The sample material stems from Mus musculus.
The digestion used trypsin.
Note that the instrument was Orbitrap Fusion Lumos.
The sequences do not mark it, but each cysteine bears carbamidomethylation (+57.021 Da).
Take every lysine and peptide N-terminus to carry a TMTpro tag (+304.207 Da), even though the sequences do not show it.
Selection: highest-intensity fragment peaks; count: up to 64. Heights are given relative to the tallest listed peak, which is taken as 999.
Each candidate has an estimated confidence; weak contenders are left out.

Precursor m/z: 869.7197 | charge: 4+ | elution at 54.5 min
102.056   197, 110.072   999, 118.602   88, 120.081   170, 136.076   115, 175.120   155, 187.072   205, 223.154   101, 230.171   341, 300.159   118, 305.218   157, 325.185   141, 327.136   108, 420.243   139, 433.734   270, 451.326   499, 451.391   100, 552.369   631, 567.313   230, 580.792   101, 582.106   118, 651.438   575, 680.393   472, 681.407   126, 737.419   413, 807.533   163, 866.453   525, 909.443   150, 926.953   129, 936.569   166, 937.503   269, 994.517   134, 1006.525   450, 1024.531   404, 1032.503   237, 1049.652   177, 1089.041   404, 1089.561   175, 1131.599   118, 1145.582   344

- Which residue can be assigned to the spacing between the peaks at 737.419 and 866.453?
  Difference 129.034, in line with glutamate (E) (residue mass 129.043).

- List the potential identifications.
  DFLGEASIMGQFDHPNIIHLEGVVTK
Reliability: secure
Other contenders: -

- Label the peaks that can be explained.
  451.33 y1+ | 552.37 y2+ | 651.44 y3+ | 807.53 y5+ | 936.57 y6+ | 1049.65 y7+ | 420.24 b1+ | 567.31 b2+ | 680.39 b3+ | 737.42 b4+ | 866.45 b5+ | 937.50 b6+ | 1024.53 b7+ | 926.95 b14++ | 1032.50 b16++ | 1089.04 b17++ | 1145.58 b18++ | 909.44 b22+++ | 1006.53 b7-H2O+ | 187.07 internal-GE | 300.16 internal-LGE | 102.06 E immonium | 110.07 H immonium | 120.08 F immonium | 305.22 whole tag

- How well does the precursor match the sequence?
  We calculate m/z 869.7189, so the error is +0.9 ppm.

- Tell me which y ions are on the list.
  y1, y2, y3, y5, y6 and y7.

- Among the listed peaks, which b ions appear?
  b1, b2, b3, b4, b5, b6, b7, b14, b16, b17, b18 and b22.